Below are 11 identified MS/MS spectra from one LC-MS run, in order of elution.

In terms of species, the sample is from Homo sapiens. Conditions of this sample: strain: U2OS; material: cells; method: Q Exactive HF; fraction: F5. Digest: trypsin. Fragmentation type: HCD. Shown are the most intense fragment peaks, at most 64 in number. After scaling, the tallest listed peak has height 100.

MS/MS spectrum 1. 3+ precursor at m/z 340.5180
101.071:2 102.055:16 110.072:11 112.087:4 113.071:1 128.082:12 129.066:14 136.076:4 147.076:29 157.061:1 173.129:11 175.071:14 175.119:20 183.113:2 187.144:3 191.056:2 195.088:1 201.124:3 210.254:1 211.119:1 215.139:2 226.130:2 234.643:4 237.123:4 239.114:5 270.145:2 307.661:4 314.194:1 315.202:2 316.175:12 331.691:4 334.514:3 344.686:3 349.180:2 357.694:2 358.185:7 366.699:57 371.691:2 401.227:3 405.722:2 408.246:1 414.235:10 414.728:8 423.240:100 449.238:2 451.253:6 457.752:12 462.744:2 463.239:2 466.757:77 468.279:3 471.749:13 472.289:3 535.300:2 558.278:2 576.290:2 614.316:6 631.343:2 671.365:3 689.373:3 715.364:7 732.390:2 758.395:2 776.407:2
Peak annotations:
| m/z | ion |
|---|---|
| 175.119 | y1 +R |
| 468.279 | y3 +HR |
| 234.643 | y3++ |
| 631.343 | y4 +Y |
| 316.175 | y4++ |
| 732.390 | y5 +T |
| 366.699 | y5++ |
| 423.240 | y6++ +L |
| 466.757 | y7++ +S |
| 175.071 | b2 +SS |
| 314.194 | y2-NH3 |
| 451.253 | y3-NH3 |
| 226.130 | y3-NH3++ |
| 614.316 | y4-NH3 |
| 307.661 | y4-NH3++ |
| 715.364 | y5-NH3 |
| 357.694 | y5-H2O++ |
| 358.185 | y5-NH3++ |
| 414.235 | y6-H2O++ |
| 414.728 | y6-NH3++ |
| 457.752 | y7-H2O++ |
| 157.061 | b2-H2O |
| 270.145 | b3-H2O |
| 147.076 | a2 |
| 334.514 | p-H2O+++ |
| 173.129 | SL-CO internal |
| 183.113 | SL-H2O internal |
| 187.144 | LT-CO internal |
| 201.124 | SL internal |
| 215.139 | LT internal |
| 558.278 | TYHR internal |
| 110.072 | H immonium |
| 112.087 | R-NH3 immonium |
| 136.076 | Y immonium |
Potential peptides: {"SSLTYHRR": "very high"}
Modifications: none
Matched intensity: 79%
Observed mass: 1018.532 Da

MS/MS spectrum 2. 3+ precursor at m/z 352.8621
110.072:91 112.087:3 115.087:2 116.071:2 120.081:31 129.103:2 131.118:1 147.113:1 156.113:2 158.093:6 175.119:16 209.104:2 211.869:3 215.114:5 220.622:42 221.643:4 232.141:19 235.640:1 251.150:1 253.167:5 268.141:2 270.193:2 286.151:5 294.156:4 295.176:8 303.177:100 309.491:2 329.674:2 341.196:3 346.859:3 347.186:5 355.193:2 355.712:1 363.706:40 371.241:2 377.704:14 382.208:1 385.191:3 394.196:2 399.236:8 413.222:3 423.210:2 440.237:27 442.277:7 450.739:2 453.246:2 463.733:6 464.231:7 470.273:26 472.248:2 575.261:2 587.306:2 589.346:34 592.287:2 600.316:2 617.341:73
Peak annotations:
| m/z | ion |
|---|---|
| 175.119 | y1 +R |
| 232.141 | y2 +G |
| 303.177 | y3 +A |
| 440.237 | y4 +H |
| 220.622 | y4++ |
| 587.306 | y5 +F |
| 294.156 | y5++ |
| 329.674 | y6++ +A |
| 394.196 | y7++ +E |
| 472.248 | y8++ +R |
| 270.193 | b2 +LR |
| 399.236 | b3 +E |
| 470.273 | b4 +A |
| 235.640 | b4++ |
| 617.341 | b5 +F |
| 377.704 | b6++ +H |
| 413.222 | b7++ +A |
| 158.093 | y1-NH3 |
| 215.114 | y2-NH3 |
| 286.151 | y3-NH3 |
| 423.210 | y4-NH3 |
| 385.191 | y7-H2O++ |
| 463.733 | y8-NH3++ |
| 253.167 | b2-NH3 |
| 382.208 | b3-NH3 |
| 453.246 | b4-NH3 |
| 600.316 | b5-NH3 |
| 371.241 | a3 |
| 442.277 | a4 |
| 589.346 | a5 |
| 346.859 | p-H2O+++ |
| 347.186 | p-NH3+++ |
| 209.104 | HA internal |
| 110.072 | H immonium |
| 112.087 | R-NH3 immonium |
| 120.081 | F immonium |
Potential peptides: {"LREAFHAGR": "very high"}
Modifications: none
Matched intensity: 86%
Observed mass: 1055.564 Da

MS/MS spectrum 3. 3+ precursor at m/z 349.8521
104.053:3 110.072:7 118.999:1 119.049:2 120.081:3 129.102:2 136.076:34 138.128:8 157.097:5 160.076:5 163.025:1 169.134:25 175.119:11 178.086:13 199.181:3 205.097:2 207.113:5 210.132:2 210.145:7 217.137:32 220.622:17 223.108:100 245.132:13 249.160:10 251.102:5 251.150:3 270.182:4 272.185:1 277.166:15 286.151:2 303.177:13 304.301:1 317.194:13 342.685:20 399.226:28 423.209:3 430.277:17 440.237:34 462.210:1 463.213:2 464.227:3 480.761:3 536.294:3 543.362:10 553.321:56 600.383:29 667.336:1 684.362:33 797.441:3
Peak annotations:
| m/z | ion |
|---|---|
| 175.119 | y1 +R |
| 303.177 | y2 +Q |
| 440.237 | y3 +H |
| 220.622 | y3++ |
| 553.321 | y4 +L |
| 277.166 | y4++ |
| 684.362 | y5 +M |
| 342.685 | y5++ |
| 797.441 | y6 +L |
| 399.226 | y6++ |
| 480.761 | y7++ +Y |
| 251.102 | b2 +SY |
| 286.151 | y2-NH3 |
| 423.209 | y3-NH3 |
| 536.294 | y4-NH3 |
| 667.336 | y5-NH3 |
| 223.108 | a2 |
| 217.137 | LM-CO internal |
| 245.132 | LM internal |
| 251.150 | LH internal |
| 104.053 | M immonium |
| 110.072 | H immonium |
| 136.076 | Y immonium |
Potential peptides: {"SYLMLHQR": "very high"}
Modifications: none
Matched intensity: 71%
Observed mass: 1046.534 Da

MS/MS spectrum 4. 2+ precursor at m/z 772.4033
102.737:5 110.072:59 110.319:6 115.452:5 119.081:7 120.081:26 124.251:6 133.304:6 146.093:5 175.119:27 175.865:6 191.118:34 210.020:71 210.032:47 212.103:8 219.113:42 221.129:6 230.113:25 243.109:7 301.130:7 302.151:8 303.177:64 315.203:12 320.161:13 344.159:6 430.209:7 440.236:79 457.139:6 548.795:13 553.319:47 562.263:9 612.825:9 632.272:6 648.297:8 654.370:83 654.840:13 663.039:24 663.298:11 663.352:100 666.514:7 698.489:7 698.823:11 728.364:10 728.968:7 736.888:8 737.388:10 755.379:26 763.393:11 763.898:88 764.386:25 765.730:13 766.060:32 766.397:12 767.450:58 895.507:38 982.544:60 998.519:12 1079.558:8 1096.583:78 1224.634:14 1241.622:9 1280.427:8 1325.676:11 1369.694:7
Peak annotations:
| m/z | ion |
|---|---|
| 175.119 | y1 +R |
| 303.177 | y2 +Q |
| 440.236 | y3 +H |
| 553.319 | y4 +L |
| 654.370 | y5 +T |
| 767.450 | y6 +L |
| 895.507 | y7 +Q |
| 982.544 | y8 +S |
| 1096.583 | y9 +N |
| 548.795 | y9++ |
| 1224.634 | y10 +Q |
| 612.825 | y10++ |
| 1325.676 | y11 +T |
| 663.352 | y11++ |
| 736.888 | y12++ +F |
| 219.113 | b2 +AF |
| 320.161 | b3 +T |
| 562.263 | b5 +QN |
| 1241.622 | b11 |
| 1369.694 | b12 +Q |
| 1079.558 | y9-NH3 |
| 654.840 | y11-NH3++ |
| 728.364 | y12-NH3++ |
| 302.151 | b3-H2O |
| 430.209 | b4-H2O |
| 632.272 | b6-NH3 |
| 191.118 | a2 |
| 763.393 | p-H2O++ |
| 763.898 | p-NH3++ |
| 212.103 | TQ-H2O internal |
| 230.113 | TQ internal |
| 243.109 | QN internal |
| 344.159 | TQN internal |
| 110.072 | H immonium |
| 120.081 | F immonium |
| 737.388 | y12++ M+1 |
Potential peptides: {"AFTQNSQLTLHQR": "very high"}
Modifications: none
Matched intensity: 73%
Observed mass: 1542.792 Da

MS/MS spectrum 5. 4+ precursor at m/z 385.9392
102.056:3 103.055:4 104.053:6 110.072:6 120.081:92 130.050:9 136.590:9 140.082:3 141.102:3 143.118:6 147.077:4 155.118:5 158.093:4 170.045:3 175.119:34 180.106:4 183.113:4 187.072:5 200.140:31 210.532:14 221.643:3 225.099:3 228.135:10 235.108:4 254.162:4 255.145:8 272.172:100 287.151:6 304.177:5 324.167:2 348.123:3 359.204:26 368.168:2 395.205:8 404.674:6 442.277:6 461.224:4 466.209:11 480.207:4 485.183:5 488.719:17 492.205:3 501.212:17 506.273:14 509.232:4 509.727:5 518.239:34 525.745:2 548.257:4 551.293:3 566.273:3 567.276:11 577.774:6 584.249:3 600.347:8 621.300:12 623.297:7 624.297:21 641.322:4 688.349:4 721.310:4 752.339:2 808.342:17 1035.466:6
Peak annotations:
| m/z | ion |
|---|---|
| 175.119 | y1 +R |
| 272.172 | y2 +P |
| 136.590 | y2++ |
| 359.204 | y3 +S |
| 180.106 | y3++ |
| 506.273 | y4 +F |
| 621.300 | y5 +D |
| 752.339 | y6 +M |
| 228.135 | b2 +NI |
| 551.293 | b5 +SHV |
| 688.349 | b6 +H |
| 395.205 | b7++ +T |
| 1035.466 | b9 +MD |
| 518.239 | b9++ |
| 158.093 | y1-NH3 |
| 254.162 | y2-H2O |
| 255.145 | y2-NH3 |
| 509.232 | b9-H2O++ |
| 509.727 | b9-NH3++ |
| 200.140 | a2 |
| 225.099 | SH internal |
| 235.108 | FS internal |
| 324.167 | SHV internal |
| 348.123 | TMD internal |
| 461.224 | SHVH internal |
| 485.183 | HTMD internal |
| 104.053 | M immonium |
| 110.072 | H immonium |
| 120.081 | F immonium |
Potential peptides: {"NISHVHTMDFSPR": "very high"}
Modifications: none
Matched intensity: 66%
Observed mass: 1539.728 Da

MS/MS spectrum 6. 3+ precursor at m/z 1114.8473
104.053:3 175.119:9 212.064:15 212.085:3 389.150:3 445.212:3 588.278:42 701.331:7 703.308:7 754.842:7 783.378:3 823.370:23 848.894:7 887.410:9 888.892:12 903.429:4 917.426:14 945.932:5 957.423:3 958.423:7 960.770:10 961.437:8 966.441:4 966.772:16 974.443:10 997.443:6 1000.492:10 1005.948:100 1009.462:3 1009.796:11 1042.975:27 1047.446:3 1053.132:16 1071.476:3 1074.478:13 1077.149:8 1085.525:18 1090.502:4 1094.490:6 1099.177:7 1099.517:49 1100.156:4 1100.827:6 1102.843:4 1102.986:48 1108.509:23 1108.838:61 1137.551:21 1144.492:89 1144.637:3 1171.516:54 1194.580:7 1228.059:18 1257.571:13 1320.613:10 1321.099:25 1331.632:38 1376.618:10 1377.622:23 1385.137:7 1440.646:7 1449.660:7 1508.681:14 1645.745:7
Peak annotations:
| m/z | ion |
|---|---|
| 175.119 | y1 +R |
| 588.278 | y4 +YYS |
| 703.308 | y5 +D |
| 1047.446 | y8 +SQE |
| 1144.492 | y9 +P |
| 1257.571 | y10 +L |
| 1508.681 | y13 +GGH |
| 754.842 | y13++ |
| 1645.745 | y14 +H |
| 823.370 | y14++ |
| 888.892 | y15++ +M |
| 957.423 | y16++ +H |
| 1005.948 | y17++ +P |
| 1074.478 | y18++ +H |
| 1102.986 | y19++ +G |
| 1171.516 | y20++ +H |
| 1228.059 | y21++ +L |
| 1321.099 | y22++ +W |
| 1385.137 | y23++ +Q |
| 1009.462 | y25+++ +EQ |
| 1053.132 | y26+++ +M |
| 445.212 | b4 |
| 701.331 | b6 +QQ |
| 887.410 | b7 +W |
| 1000.492 | b8 +L |
| 1137.551 | b9 +H |
| 1194.580 | b10 +G |
| 1331.632 | b11 +H |
| 783.378 | b13++ +PH |
| 848.894 | b14++ +M |
| 917.426 | b15++ +H |
| 945.932 | b16++ +G |
| 974.443 | b17++ +G |
| 1042.975 | b18++ +H |
| 1099.517 | b19++ +L |
| 1377.622 | b24++ |
| 1376.618 | y11-H2O |
| 997.443 | y17-NH3++ |
| 1440.646 | y24-NH3++ |
| 1090.502 | b19-H2O++ |
| 1108.509 | p-H2O+++ |
| 1108.838 | p-NH3+++ |
| 389.150 | MEQ internal |
| 104.053 | M immonium |
| 1009.796 | y25+++ M+1 |
Potential peptides: {"LAMEQQWLHGHPHMHGGHLPSQEDYYSR isolated at M+1": "high"}
Modifications: none
Matched intensity: 86%
Observed mass: 3341.520 Da (M+1 peak)

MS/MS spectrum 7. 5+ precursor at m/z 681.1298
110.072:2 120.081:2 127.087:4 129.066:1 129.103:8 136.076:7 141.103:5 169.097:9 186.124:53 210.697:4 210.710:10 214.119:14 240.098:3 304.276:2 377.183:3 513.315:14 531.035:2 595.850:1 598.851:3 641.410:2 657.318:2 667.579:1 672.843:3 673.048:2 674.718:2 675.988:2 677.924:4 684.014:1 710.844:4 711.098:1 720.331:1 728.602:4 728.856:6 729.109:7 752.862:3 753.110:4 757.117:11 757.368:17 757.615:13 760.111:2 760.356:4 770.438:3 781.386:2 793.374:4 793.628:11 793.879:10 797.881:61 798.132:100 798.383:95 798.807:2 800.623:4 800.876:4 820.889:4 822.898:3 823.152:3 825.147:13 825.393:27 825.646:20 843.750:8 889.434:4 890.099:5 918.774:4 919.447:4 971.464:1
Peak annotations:
| m/z | ion |
|---|---|
| 513.315 | y5 |
| 641.410 | y6 +K |
| 684.014 | y19+++ |
| 843.750 | y24+++ |
| 889.434 | y25+++ +H |
| 214.119 | b2 +NV |
| 377.183 | b3 +Y |
| 186.124 | a2 |
| 110.072 | H immonium |
| 120.081 | F immonium |
| 136.076 | Y immonium |
Potential peptides: {"NVYNASSHSTSGFASTFREDNSSNSLKPGLAR": "high"}
Modifications: none
Matched intensity: 17%
Observed mass: 3400.613 Da

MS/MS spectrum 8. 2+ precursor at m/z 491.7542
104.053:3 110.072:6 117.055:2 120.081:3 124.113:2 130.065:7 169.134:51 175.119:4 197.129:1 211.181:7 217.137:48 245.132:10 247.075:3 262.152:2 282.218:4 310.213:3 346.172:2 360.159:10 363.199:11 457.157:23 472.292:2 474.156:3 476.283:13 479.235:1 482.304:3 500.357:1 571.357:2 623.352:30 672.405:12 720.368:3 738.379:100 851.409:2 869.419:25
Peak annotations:
| m/z | ion |
|---|---|
| 175.119 | y1 +R |
| 262.152 | y2 +S |
| 363.199 | y3 +T |
| 476.283 | y4 +L |
| 623.352 | y5 +F |
| 738.379 | y6 +D |
| 869.419 | y7 +M |
| 245.132 | b2 +LM |
| 360.159 | b3 +D |
| 346.172 | y3-NH3 |
| 720.368 | y6-H2O |
| 851.409 | y7-H2O |
| 217.137 | a2 |
| 247.075 | MD internal |
| 104.053 | M immonium |
| 120.081 | F immonium |
Potential peptides: {"LMDFLTSR": "very high"}
Modifications: none
Matched intensity: 67%
Observed mass: 981.494 Da

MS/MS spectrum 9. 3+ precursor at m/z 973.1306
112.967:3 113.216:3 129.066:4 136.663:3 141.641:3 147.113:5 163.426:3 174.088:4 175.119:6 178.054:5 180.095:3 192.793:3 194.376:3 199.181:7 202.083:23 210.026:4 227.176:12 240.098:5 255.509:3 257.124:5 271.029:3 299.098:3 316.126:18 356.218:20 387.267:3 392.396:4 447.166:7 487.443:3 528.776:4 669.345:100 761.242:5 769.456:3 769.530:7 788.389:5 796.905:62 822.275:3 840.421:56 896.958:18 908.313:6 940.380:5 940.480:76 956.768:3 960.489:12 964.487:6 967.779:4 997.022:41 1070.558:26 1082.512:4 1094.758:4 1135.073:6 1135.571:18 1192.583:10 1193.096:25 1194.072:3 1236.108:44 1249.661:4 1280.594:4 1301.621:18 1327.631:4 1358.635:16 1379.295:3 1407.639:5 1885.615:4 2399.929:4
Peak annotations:
| m/z | ion |
|---|---|
| 175.119 | y1 +R |
| 528.776 | y9++ |
| 669.345 | y12++ +PPS |
| 796.905 | y15++ +PGT |
| 840.421 | y16++ +S |
| 896.958 | y17++ +L |
| 940.480 | y18++ +S |
| 997.022 | y19++ +I |
| 1070.558 | y20++ +F |
| 1135.073 | y21++ +E |
| 1192.583 | y22++ +D |
| 1236.108 | y23++ +S |
| 1301.621 | y24++ +M |
| 202.083 | b2 +NS |
| 316.126 | b3 +N |
| 447.166 | b4 +M |
| 788.389 | y15-NH3++ |
| 299.098 | b3-NH3 |
| 761.242 | b7-NH3 |
| 908.313 | b8-NH3 |
| 174.088 | a2 |
Potential peptides: {"NSNMSDEFISLSPGTPPSTLSSSSYRR": "very high"}
Modifications: none
Matched intensity: 69%
Observed mass: 2916.370 Da

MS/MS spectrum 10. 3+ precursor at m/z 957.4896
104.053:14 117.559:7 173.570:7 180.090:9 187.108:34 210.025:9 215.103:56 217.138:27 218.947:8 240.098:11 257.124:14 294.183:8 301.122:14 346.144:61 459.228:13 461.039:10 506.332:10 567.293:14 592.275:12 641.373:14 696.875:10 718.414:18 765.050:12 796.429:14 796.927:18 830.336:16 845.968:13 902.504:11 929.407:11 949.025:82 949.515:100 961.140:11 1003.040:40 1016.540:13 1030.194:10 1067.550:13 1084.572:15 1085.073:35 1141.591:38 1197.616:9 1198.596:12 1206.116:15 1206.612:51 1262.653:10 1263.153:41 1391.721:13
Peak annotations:
| m/z | ion |
|---|---|
| 294.183 | y2 +FK |
| 506.332 | y4 +VI |
| 718.414 | y6 +PD |
| 1391.721 | y12 |
| 796.429 | y14++ +TV |
| 845.968 | y15++ +V |
| 902.504 | y16++ +L |
| 1003.040 | y18++ +SN |
| 1084.572 | y19++ +Y |
| 1141.591 | y20++ +N |
| 1206.116 | y21++ +E |
| 1262.653 | y22++ +L |
| 215.103 | b2 +DV |
| 346.144 | b3 +M |
| 459.228 | b4 +L |
| 1197.616 | y21-NH3++ |
| 187.108 | a2 |
| 104.053 | M immonium |
| 796.927 | y14++ M+1 |
| 1085.073 | y19++ M+1 |
| 1206.612 | y21++ M+1 |
| 1263.153 | y22++ M+1 |
Potential peptides: {"DVMLENYSNLVTVGC[Carbamidomethyl]QVTKPDVIFK isolated at M+1": "high"}
Modifications: carbamidomethylation on C15
Matched intensity: 55%
Observed mass: 2869.447 Da (M+1 peak)

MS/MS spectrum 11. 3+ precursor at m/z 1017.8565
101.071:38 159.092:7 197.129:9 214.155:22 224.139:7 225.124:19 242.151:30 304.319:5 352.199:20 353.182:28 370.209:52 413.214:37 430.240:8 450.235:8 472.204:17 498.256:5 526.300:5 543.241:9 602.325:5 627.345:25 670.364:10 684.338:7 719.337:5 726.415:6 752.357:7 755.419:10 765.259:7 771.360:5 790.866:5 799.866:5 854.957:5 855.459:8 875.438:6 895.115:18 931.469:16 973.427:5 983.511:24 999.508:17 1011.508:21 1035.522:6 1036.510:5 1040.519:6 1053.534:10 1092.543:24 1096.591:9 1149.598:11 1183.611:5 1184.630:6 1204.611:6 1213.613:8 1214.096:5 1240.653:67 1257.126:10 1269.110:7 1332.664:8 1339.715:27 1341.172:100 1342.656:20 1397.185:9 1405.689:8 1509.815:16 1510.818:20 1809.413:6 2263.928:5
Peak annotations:
| m/z | ion |
|---|---|
| 413.214 | y3 +HEK |
| 526.300 | y4 +I |
| 627.345 | y5 +T |
| 726.415 | y6 +V |
| 855.459 | y7 +E |
| 983.511 | y8 +Q |
| 1096.591 | y9 +L |
| 1183.611 | y10 +S |
| 1240.653 | y11 +G |
| 1339.715 | y12 +V |
| 670.364 | y12++ |
| 1509.815 | y14 +GL |
| 755.419 | y14++ |
| 854.957 | y17++ +GAA |
| 999.508 | y20++ +SSD |
| 1092.543 | y21++ +W |
| 1213.613 | y23++ +EL |
| 1257.126 | y24++ +S |
| 1341.172 | y26++ +PA |
| 242.151 | b2 +QL |
| 370.209 | b3 +Q |
| 1053.534 | b9 |
| 1204.611 | y23-H2O++ |
| 1332.664 | y26-NH3++ |
| 224.139 | b2-H2O |
| 225.124 | b2-NH3 |
| 352.199 | b3-H2O |
| 353.182 | b3-NH3 |
| 450.235 | b4-NH3 |
| 1035.522 | b9-H2O |
| 1036.510 | b9-NH3 |
| 101.071 | a1 |
| 214.155 | a2 |
| 1011.508 | p-H2O+++ |
| 498.256 | PASEL internal |
| 684.338 | PASELW internal |
| 159.092 | W immonium |
| 1510.818 | y14 M+1 |
Potential peptides: {"QLQPASELWSSDGAAGLVGSLQEVTIHEK isolated at M+1": "high"}
Modifications: none
Matched intensity: 77%
Observed mass: 3050.548 Da (M+1 peak)